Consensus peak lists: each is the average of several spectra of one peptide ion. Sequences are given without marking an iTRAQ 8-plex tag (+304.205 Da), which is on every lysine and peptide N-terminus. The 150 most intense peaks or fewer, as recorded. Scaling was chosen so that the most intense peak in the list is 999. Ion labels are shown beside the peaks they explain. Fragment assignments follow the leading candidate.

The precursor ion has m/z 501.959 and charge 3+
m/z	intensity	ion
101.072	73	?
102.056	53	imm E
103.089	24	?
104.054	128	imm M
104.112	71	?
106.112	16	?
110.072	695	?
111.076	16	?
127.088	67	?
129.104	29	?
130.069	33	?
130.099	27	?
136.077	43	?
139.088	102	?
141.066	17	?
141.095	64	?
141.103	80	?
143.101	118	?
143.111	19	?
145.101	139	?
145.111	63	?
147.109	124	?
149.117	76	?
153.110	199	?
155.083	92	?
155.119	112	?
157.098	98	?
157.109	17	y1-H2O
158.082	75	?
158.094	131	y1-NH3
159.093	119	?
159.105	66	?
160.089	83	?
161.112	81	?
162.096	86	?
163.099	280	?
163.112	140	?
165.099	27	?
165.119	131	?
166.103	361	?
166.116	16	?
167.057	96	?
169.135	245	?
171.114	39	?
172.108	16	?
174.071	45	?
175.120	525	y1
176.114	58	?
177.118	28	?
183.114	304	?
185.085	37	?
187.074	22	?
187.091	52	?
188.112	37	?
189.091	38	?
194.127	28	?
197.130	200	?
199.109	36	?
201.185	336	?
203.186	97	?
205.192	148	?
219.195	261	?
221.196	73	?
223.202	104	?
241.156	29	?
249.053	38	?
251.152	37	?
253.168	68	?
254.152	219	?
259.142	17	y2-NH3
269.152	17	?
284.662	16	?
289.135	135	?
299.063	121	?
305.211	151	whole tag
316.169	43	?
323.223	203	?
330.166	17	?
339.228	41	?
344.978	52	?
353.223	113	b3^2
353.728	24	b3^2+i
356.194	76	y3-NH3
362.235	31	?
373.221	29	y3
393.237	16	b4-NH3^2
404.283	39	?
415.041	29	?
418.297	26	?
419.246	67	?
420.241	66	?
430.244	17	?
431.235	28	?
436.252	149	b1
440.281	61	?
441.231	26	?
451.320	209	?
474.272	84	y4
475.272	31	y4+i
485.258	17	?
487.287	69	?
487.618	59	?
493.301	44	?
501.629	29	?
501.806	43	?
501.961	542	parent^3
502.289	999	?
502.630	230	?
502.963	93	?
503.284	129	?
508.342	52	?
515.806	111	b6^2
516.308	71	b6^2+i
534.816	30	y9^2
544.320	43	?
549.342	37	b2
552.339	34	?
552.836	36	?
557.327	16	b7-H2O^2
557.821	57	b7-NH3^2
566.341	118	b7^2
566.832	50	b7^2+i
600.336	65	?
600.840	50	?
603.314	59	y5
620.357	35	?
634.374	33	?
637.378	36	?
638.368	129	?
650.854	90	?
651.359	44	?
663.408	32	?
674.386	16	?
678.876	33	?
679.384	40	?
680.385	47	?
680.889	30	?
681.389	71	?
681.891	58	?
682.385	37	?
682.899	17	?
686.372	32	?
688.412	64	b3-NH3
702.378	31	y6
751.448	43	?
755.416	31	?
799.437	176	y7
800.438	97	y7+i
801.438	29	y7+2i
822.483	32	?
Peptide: MLRPVETPTR
Confidence: very strong
PTMs: only the fixed ones
Elemental formula: C58[13C]7H114N19[15N]O18S
Intensity explained: 22%
Backbone bonds with an ion: 8 of 9
Protein: Beta-glucuronidase (uidA, P05804)
Position in protein: 1-10

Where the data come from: Material from Escherichia coli was analysed. Note that fragmentation was by HCD.